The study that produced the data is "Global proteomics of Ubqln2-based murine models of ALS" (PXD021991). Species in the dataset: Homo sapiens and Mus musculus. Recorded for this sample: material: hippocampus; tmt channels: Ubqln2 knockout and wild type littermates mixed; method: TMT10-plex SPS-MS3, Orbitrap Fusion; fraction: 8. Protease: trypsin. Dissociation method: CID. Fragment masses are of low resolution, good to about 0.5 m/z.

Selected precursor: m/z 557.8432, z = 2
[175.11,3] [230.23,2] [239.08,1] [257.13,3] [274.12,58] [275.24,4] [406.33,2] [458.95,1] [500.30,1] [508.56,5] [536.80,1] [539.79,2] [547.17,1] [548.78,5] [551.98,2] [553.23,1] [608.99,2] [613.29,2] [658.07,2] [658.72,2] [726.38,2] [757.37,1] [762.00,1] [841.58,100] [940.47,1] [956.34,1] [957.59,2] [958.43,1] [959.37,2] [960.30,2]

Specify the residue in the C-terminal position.
Arginine, symbol R.

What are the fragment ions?
y1 +R = 175.11 | y2 +V = 274.12 | b4 = 613.29 | b6 +LD = 841.58 | b7 +V = 940.47 | y2-17 = 257.13 | precursor-18(2+) = 548.78

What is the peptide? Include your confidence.
[+229.1629]-AAQLLDVR
Reliability: 99%